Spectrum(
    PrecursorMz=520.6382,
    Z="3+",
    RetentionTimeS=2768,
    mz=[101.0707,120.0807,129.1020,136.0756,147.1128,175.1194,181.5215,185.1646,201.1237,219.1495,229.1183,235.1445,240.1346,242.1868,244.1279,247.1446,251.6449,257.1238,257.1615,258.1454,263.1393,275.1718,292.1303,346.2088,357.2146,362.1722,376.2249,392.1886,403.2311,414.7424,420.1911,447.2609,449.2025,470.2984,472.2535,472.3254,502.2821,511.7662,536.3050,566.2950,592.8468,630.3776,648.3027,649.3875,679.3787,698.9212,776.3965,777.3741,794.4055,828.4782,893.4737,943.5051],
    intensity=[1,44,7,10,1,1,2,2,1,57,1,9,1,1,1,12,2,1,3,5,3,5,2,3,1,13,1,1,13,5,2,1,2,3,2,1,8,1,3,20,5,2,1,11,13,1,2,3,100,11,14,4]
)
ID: YVLLKDPTKPVMR 99%
Modified residues: none
Formula: C72H122N18O18S
Calculated monoisotopic mass: 1558.8905 Da
Intensity explained: 19%
Species: Toxoplasma gondii
Order taken from the database: P7-T8, P10-M12
Annotation: 136.0756 immonium Y | 175.1194 y1 | 235.1445 a2 | 251.6449 y4(2+) | 263.1393 b2 | 357.2146 y6-H2O(2+) | 376.2249 b3 | 414.7424 y7(2+) | 472.2535 y8(2+) | 502.2821 y4 | 536.3050 y9(2+) | 592.8468 y10(2+) | 630.3776 y5 | 649.3875 y11(2+) | 698.9212 y12(2+) | 828.4782 y7 | 943.5051 y8

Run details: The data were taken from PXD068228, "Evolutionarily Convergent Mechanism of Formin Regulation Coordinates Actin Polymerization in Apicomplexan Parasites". The sample analysed here came from Toxoplasma gondii ME49. Bead-bound proteins boiled in reducing buffer, partly separated on 12% Bis-Tris gel, Coomassie-stained, excised, reduced, alkylated, trypsin-digested in gel; 2 h C18 nanoLC on Orbitrap Eclipse, data-dependent HCD MS2. Experimental condition: strain: ME49; extract: in-gel tryptic digest. enzyme=trypsin. Acquired on Orbitrap Eclipse.